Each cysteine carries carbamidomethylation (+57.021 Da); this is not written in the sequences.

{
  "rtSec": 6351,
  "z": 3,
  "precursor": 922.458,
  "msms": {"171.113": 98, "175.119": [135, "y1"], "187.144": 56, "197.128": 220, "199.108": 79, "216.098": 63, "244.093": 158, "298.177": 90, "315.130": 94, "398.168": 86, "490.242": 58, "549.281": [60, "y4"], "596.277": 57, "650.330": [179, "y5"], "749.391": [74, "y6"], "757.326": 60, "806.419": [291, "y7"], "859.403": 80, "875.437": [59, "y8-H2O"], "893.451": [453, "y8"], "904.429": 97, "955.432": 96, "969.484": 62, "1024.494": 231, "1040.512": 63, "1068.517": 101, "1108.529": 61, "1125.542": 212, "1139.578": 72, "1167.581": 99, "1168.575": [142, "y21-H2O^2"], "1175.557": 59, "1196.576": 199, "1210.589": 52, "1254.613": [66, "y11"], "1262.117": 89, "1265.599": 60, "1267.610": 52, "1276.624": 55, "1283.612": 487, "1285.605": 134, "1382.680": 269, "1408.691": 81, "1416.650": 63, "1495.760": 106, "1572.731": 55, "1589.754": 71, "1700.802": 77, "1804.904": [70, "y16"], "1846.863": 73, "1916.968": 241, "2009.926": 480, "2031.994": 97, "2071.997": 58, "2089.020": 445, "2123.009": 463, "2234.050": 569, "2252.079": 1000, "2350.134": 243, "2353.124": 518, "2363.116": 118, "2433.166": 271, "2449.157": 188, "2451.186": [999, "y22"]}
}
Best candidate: LSNPTYGDLNHLVSLTM(ox)SGVTTCLR
Chance of being right: 0.50
Other possibilities: LSNPTYGDLNH(ox)LVSLTMSGVTTCLR - 0.40; other - 0.10
The fragments leave the site open.

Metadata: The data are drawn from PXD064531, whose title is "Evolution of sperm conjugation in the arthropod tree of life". The protease here was trypsin. The data come from Orbitrap Fusion Lumos.